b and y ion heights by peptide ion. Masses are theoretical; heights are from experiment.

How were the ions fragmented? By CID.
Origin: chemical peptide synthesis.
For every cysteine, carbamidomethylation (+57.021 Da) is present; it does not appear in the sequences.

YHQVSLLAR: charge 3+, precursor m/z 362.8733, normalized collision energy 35
308.148[999] "b5 2+" | 472.324[869] "y4" | 421.232[862] "b7 2+" | 246.156[776] "y2" | 175.119[528] "y1" | 236.666[264] "y4 2+" | 180.124[226] "y3 2+" | 615.289[199] "b5" |
280.182[187] "y5 2+" | 528.257[180] "b4" | 728.373[180] "b6" | 559.356[163] "y5" | 264.632[119] "b4 2+" | 359.240[115] "y3" | 429.188[61] "b3" | 301.130[47] "b2" |
456.751[46] "b8 2+" | 215.098[21] "b3 2+" | 393.745[21] "y7 2+" | 329.716[18] "y6 2+" | 462.275[16] "y8 2+"

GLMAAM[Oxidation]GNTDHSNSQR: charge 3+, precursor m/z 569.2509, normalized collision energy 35
702.800[999] "y13 2+" | 768.320[827] "y14 2+" | 667.281[440] "y12 2+" | 631.763[328] "y11 2+" | 558.234[280] "b11 2+" | 558.245[280] "y10 2+" | 302.153[89] "b3" | 373.190[81] "b4" |
444.228[71] "b5" | 591.263[60] "b6" | 591.284[60] "y5" | 472.713[44] "y8 2+" | 658.772[31] "b13 2+" | 529.734[28] "y9 2+" | 504.252[25] "y4" | 171.113[18] "b2" |
303.178[14] "y2" | 364.675[13] "y6 2+" | 422.189[13] "y7 2+" | 824.862[12] "y15 2+" | 762.327[11] "b8" | 648.284[10] "b7" | 863.375[8] "b9" | 766.317[7] "b15 2+" |
390.210[5] "y3" | 175.119[5] "y1" | 601.750[4] "b12 2+" | 728.343[4] "y6" | 978.402[4] "b10" | 843.370[3] "y7" | 296.146[3] "y5 2+" | 944.418[3] "y8" |
1115.461[1] "b11" | 1115.482[1] "y10" | 252.630[1] "y4 2+" | 1058.461[1] "y9" | 1333.555[1] "y12" | 1202.493[1] "b12"

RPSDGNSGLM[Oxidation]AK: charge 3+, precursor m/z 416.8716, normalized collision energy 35
357.662[999] "b7 2+" | 535.291[574] "y5" | 516.232[466] "b10 2+" | 365.185[422] "y3" | 456.220[413] "b4" | 478.269[379] "y4" | 386.173[320] "b8 2+" | 314.146[294] "b6 2+" |
311.665[267] "y6 2+" | 397.197[267] "y8 2+" | 627.284[190] "b6" | 368.687[183] "y7 2+" | 622.323[183] "y6" | 254.161[159] "b2" | 498.227[158] "y10 2+" | 551.751[151] "b11 2+" |
183.096[131] "y3 2+" | 513.242[130] "b5" | 171.100[83] "b3 2+" | 218.150[82] "y2" | 147.113[81] "y1" | 546.753[80] "y11 2+" | 341.193[78] "b3" | 714.317[69] "b7" |
442.715[64] "b9 2+" | 454.711[41] "y9 2+" | 228.614[33] "b4 2+" | 736.366[32] "y7" | 257.124[30] "b5 2+" | 771.338[18] "b8" | 127.584[17] "b2 2+" | 884.422[8] "b9"

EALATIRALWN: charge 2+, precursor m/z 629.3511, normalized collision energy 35
939.562[999] "b9" | 319.140[590] "y2" | 563.324[340] "b10 2+" | 873.494[274] "y7" | 659.362[273] "y5" | 772.446[206] "y6" | 1125.641[200] "b10" | 944.531[165] "y8" |
755.441[159] "b7" | 826.478[107] "b8" | 503.261[97] "y4" | 599.340[71] "b6" | 432.224[61] "y3" | 486.256[58] "b5" | 385.208[51] "b4" | 314.171[48] "b3" |
529.311[48] "y9 2+" | 470.285[36] "b9 2+" | 1057.615[33] "y9" | 201.087[24] "b2" | 472.769[15] "y8 2+" | 437.251[7] "y7 2+" | 1128.652[6] "y10" | 330.185[1] "y5 2+"

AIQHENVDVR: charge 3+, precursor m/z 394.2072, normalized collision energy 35
498.746[999] "y8 2+" | 274.187[256] "y2" | 185.128[206] "b2" | 389.214[148] "y3" | 434.717[127] "y7 2+" | 555.289[86] "y9 2+" | 347.169[68] "b6 2+" | 488.283[58] "y4" |
454.217[50] "b8 2+" | 175.119[46] "y1" | 693.331[43] "b6" | 366.188[22] "y6 2+" | 244.645[19] "y4 2+" | 602.326[16] "y5" | 731.368[15] "y6" | 450.246[14] "b4" |
313.187[14] "b3" | 290.148[12] "b5 2+" | 195.111[11] "y3 2+" | 301.666[10] "y5 2+" | 579.289[10] "b5" | 503.751[10] "b9 2+" | 792.400[4] "b7" | 396.704[2] "b7 2+" |
868.427[1] "y7"

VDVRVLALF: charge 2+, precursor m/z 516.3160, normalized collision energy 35
866.546[999] "b8" | 682.425[599] "b6" | 753.462[530] "b7" | 433.777[516] "b8 2+" | 166.086[326] "y1" | 279.170[286] "y2" | 350.207[215] "y3" | 377.235[69] "b7 2+" |
817.529[57] "y7" | 569.341[47] "b5" | 470.272[42] "b4" | 215.103[27] "b2" | 463.292[26] "y4" | 718.461[23] "y6" | 562.360[19] "y5" | 932.556[9] "y8" |
314.171[7] "b3" | 409.268[5] "y7 2+" | 466.782[4] "y8 2+" | 341.716[2] "b6 2+" | 285.174[1] "b5 2+"

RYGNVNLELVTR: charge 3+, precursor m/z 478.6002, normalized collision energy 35
488.319[999] "y4" | 409.219[823] "b7 2+" | 617.362[751] "y5" | 375.235[706] "y3" | 530.283[656] "b9 2+" | 579.817[352] "b10 2+" | 276.167[313] "y2" | 704.347[278] "b6" |
352.677[254] "b6 2+" | 730.446[239] "y6" | 365.727[204] "y6 2+" | 422.748[191] "y7 2+" | 590.305[191] "b5" | 630.341[181] "b11 2+" | 491.236[160] "b4" | 472.282[150] "y8 2+" |
295.656[119] "b5 2+" | 817.432[112] "b7" | 309.184[66] "y5 2+" | 244.663[66] "y4 2+" | 175.119[61] "y1" | 844.489[60] "y7" | 946.474[50] "b8" | 377.193[33] "b3" |
320.172[16] "b2" | 246.122[16] "b4 2+" | 639.346[15] "y11 2+" | 1059.558[11] "b9" | 473.741[10] "b8 2+" | 529.304[10] "y9 2+" | 189.100[7] "b3 2+" | 188.121[6] "y3 2+" |
943.557[2] "y8"

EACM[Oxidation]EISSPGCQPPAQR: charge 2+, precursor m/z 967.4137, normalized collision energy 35
1010.484[999] "y9" | 568.320[848] "y5" | 1184.548[450] "y11" | 1366.507[344] "b12" | 1097.516[339] "y10" | 924.344[225] "b8" | 696.379[135] "y6" | 750.280[127] "b6" |
837.312[84] "b7" | 1297.632[77] "y12" | 867.374[75] "y15 2+" | 1238.449[56] "b11" | 471.267[52] "y4" | 913.431[39] "y8" | 637.196[35] "b5" | 856.409[33] "y7" |
1759.708[31] "b16" | 508.153[29] "b4" | 1426.674[22] "y13" | 1463.560[19] "b13" | 1631.650[17] "b15" | 787.359[16] "y14 2+" | 303.178[16] "y2" | 1078.418[11] "b10" |
1573.710[7] "y14" | 374.215[7] "y3" | 1021.396[5] "b9" | 902.892[5] "y16 2+" | 1560.613[4] "b14" | 361.118[3] "b3" | 457.219[3] "y8 2+" | 549.261[1] "y10 2+"

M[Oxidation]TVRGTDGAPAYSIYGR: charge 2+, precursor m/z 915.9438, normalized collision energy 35
1054.532[999] "y10" | 777.356[563] "b7" | 926.473[65] "y8" | 1327.628[53] "y13" | 905.415[38] "b9" | 842.426[26] "y16 2+" | 742.368[25] "y14 2+" | 834.377[24] "b8" |
595.320[23] "y5" | 1169.559[20] "y11" | 1436.684[20] "b14" | 758.383[19] "y6" | 1236.568[17] "b12" | 791.902[17] "y15 2+" | 1073.504[17] "b11" | 828.888[15] "b16 2+" |
997.510[15] "y9" | 1656.769[15] "b16" | 504.260[12] "b4" | 662.304[10] "b13 2+" | 662.329[10] "b6" | 829.420[9] "y7" | 395.204[8] "y3" | 537.256[7] "b11 2+" |
1323.600[7] "b13" | 800.377[7] "b15 2+" | 618.788[7] "b12 2+" | 561.281[6] "b5" | 664.318[5] "y13 2+" | 1270.606[5] "y12" | 453.211[5] "b9 2+" | 585.283[4] "y11 2+" |
508.288[4] "y4" | 348.159[3] "b3" | 1599.747[3] "b15" | 499.259[2] "y9 2+" | 1002.467[2] "b10" | 1582.797[1] "y15"

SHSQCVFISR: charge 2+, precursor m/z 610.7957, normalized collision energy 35
996.493[999] "y8" | 909.461[453] "y7" | 225.098[375] "b2" | 781.403[150] "y6" | 522.303[144] "y4" | 567.280[141] "y9 2+" | 959.440[89] "b8" | 699.288[77] "b6" |
262.151[70] "y2" | 621.372[63] "y5" | 375.235[62] "y3" | 312.130[58] "b3" | 846.356[55] "b7" | 440.189[31] "b4" | 600.219[27] "b5" | 1046.472[20] "b9" |
175.119[5] "y1" | 498.750[3] "y8 2+" | 311.190[3] "y5 2+" | 455.234[2] "y7 2+" | 480.224[1] "b8 2+" | 423.682[1] "b7 2+" | 391.205[1] "y6 2+" | 350.148[1] "b6 2+"

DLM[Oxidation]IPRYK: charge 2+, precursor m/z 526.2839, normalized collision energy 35
563.330[999] "y4" | 468.770[574] "y7 2+" | 376.154[436] "b3" | 412.228[414] "y6 2+" | 676.414[371] "y5" | 823.449[174] "y6" | 489.238[125] "b4" | 229.118[45] "b2" |
310.176[42] "y2" | 905.455[41] "b7" | 742.392[34] "b6" | 466.277[32] "y3" | 586.291[11] "b5" | 371.699[9] "b6 2+" | 282.169[5] "y4 2+" | 936.534[1] "y7"

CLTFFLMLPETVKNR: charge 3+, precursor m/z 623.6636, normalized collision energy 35
798.434[999] "y13 2+" | 747.911[301] "y12 2+" | 674.376[256] "y11 2+" | 600.842[165] "y10 2+" | 544.300[104] "y9 2+" | 843.468[88] "y7" | 422.238[82] "y7 2+" | 274.122[76] "b2" |
375.170[55] "b3" | 478.780[40] "y8 2+" | 854.976[28] "y14 2+" | 913.431[16] "b7" | 522.238[15] "b4" | 782.391[13] "b6" | 956.552[12] "y8" | 417.257[10] "y3" |
669.307[10] "b5" | 746.416[9] "y6" | 1026.515[8] "b8" | 516.325[7] "y4" | 309.190[6] "y5 2+" | 289.162[6] "y2" | 847.936[5] "b14 2+" | 1087.593[4] "y9" |
373.711[2] "y6 2+" | 209.132[1] "y3 2+" | 1200.677[1] "y10" | 175.119[1] "y1" | 1347.745[1] "y11" | 1252.610[1] "b10" | 1123.568[1] "b9" | 1452.727[1] "b12"